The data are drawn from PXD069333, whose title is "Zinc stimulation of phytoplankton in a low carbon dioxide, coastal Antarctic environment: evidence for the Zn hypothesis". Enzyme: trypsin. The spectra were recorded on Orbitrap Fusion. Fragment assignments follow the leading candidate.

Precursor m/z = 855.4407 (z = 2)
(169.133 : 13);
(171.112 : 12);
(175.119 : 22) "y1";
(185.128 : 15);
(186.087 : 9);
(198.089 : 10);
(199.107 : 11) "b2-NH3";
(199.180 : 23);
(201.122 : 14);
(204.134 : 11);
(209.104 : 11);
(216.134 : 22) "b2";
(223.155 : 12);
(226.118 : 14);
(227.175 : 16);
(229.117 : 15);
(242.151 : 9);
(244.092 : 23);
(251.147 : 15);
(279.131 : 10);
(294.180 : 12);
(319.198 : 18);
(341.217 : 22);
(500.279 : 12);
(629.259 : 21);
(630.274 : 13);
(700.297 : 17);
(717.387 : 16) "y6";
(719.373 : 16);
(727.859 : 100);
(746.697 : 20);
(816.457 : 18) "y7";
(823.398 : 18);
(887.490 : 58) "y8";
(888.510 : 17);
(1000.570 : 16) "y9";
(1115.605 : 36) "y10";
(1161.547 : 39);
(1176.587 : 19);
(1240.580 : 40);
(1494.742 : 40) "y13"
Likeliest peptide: SKSEYDIAVIETQAR, 0.99
Modified residues: none
Calculated mass: 1708.8632 Da
Explained intensity: 28%
Bond coverage: 7 of 14
Neutral mass: 1708.867 Da
Order not fixed by the main ion series: S1-K2, S3-Y5, I10-A14